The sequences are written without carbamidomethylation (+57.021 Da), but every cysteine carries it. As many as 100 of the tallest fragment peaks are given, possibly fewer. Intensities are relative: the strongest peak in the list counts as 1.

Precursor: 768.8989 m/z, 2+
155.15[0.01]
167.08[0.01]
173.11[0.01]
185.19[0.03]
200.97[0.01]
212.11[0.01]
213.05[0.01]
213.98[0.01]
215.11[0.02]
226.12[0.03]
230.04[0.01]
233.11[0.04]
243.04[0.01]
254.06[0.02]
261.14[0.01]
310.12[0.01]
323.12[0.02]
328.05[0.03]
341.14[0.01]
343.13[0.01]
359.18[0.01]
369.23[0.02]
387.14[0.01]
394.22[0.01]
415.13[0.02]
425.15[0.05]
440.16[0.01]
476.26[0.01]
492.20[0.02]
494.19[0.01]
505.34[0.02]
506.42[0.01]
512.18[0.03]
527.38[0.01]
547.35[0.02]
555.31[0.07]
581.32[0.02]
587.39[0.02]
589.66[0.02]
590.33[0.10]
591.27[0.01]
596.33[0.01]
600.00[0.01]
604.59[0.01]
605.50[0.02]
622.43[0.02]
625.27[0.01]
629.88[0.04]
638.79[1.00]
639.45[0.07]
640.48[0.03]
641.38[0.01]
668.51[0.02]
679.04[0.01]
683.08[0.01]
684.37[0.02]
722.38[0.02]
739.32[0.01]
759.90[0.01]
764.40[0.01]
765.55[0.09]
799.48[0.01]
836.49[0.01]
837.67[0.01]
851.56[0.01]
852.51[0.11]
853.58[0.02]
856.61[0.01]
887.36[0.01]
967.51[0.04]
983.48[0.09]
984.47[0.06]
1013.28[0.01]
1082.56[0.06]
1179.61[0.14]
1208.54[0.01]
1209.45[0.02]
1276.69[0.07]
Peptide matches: {"LFPPDDSPLPVSSR(+10.01)": 0.99}
Formula: C63[13C]6H107N13[15N]4O22
Matched intensity: 62%
Cleavages seen: 9 of 13
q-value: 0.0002
Source protein: Serine/arginine-rich splicing factor 11 (SRSF11, Q05519)
Residues: 64-77
Neutral mass: 1535.783 Da
Stretches of unproven order: L1-F2, P10-S13
Interpreted peaks: y1 (185.19); y5 (555.31); y6 (668.51); y7 (765.55); y8 (852.51); y9 (967.51); y10 (1082.56); y11 (1179.61); y11^2 (590.33); y12 (1276.69); y12^2 (638.79); y11-H2O^2 (581.32); y12-H2O^2 (629.88); a2 (233.11); y8+i (853.58)

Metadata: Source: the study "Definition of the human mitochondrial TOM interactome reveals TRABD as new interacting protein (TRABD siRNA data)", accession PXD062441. The biological source of the sample is Homo sapiens. The sample: strain: HEK293 Flp-In T-REx; material: whole cell lysate; medium: SILAC DMEM high glucose with 10% dialyzed FBS; time: 72 h after siRNA transfection; silac mix: TRABD siRNA versus non-targeting siRNA. Protease for the digest: trypsin. Acquisition details: instrument Orbitrap Ascend, fragmentation HCD. Low-resolution MS/MS; allow 0.5 m/z on fragment masses.